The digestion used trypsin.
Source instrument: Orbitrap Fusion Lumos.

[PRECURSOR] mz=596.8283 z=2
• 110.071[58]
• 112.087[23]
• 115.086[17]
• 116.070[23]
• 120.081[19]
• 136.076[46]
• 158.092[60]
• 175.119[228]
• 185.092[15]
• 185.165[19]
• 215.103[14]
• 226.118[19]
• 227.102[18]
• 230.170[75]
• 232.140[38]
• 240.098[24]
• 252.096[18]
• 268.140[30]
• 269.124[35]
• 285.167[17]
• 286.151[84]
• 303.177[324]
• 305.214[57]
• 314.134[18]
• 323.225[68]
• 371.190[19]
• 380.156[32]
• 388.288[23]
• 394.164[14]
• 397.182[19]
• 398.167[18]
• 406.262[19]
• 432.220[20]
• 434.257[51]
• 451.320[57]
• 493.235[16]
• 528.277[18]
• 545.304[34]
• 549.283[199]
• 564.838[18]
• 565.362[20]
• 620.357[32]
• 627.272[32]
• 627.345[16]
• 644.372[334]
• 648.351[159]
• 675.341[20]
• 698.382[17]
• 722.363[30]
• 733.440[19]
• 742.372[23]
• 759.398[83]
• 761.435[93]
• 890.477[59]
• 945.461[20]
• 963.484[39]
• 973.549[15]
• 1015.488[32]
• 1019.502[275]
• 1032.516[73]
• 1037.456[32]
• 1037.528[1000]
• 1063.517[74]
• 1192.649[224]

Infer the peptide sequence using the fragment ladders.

Precursor m/z 596.8283 at 2+ works out to 1191.642 Da neutral mass.

y series, reading in from the C-terminus, initial value water plus a proton (19.018):
y1 175.119: +156.101 = R
y2 303.177: +128.058 = Q
y3 432.220: +129.043 = E
y4 545.304: +113.084 = L/I
y5 644.372: +99.068 = V
y6 759.398: +115.026 = D
The gap from the last y ion to the whole peptide (MH+) is 433.25, which corresponds to E with the terminal +304.21

Start at 1.007 (a proton) and follow the b series from the N-terminus:
b1 434.257: +433.250 = E with the terminal +304.21
b2 549.283: +115.026 = D
b3 648.351: +99.068 = V
b4 761.435: +113.084 = L/I
b5 890.477: +129.042 = E
Remaining mass between the last b ion and MH+ - H2O: 284.16 = possibly Q + R (order not shown)

The assignment is [+304.2071]-EDVLEQR, and calculation gives its mass as 1191.642 Da. Telling L from I takes more than these masses.

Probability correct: 99%
Matched peaks: 175.119 -> y1; 303.177 -> y2; 432.220 -> y3; 545.304 -> y4; 644.372 -> y5; 759.398 -> y6; 434.257 -> b1; 549.283 -> b2; 648.351 -> b3; 761.435 -> b4; 890.477 -> b5; 158.092 -> y1-17; 285.167 -> y2-18; 286.151 -> y2-17; 528.277 -> y4-17; 627.345 -> y5-17; 742.372 -> y6-17; 406.262 -> a1; 620.357 -> a3; 733.440 -> a4; 1192.649 -> p; 371.190 -> int. LEQ; 112.087 -> imm R-17; 305.214 -> tag ion